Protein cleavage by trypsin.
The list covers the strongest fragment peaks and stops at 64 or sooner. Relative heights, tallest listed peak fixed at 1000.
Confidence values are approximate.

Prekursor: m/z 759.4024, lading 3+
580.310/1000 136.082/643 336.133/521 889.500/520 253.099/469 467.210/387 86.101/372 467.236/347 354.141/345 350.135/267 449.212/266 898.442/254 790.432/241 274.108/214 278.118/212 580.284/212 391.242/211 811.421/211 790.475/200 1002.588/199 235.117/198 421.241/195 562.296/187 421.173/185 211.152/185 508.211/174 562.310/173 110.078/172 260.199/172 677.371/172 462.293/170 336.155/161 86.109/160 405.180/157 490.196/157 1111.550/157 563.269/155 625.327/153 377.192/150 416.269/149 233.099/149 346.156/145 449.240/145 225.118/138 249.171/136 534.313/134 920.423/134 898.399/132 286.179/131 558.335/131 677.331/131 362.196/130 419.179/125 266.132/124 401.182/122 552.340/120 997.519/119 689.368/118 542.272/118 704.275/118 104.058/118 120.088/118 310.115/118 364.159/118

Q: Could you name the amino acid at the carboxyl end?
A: Lysine, symbol K.

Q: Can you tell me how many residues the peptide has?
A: Residue count: 20.

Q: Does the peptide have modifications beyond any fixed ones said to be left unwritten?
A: Nope.

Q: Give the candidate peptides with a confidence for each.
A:
  DHTLLPLVLYNVSGEYAMLK (99%)

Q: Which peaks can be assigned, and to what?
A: 260.199 [y2] | 391.242 [y3] | 625.327 [y5] | 898.442 [y8] | 997.519 [y9] | 1111.550 [y10] | 354.141 [b3] | 580.310 [b5] | 677.371 [b6] | 790.432 [b7] | 889.500 [b8] | 1002.588 [b9] | 336.133 [b3-H2O] | 449.212 [b4-H2O] | 562.296 [b5-H2O] | 350.135 [internal GEY] | 421.173 [internal GEYA]

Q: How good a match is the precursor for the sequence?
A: The calculated value is m/z 759.4047, and the resulting error is -3.0 ppm.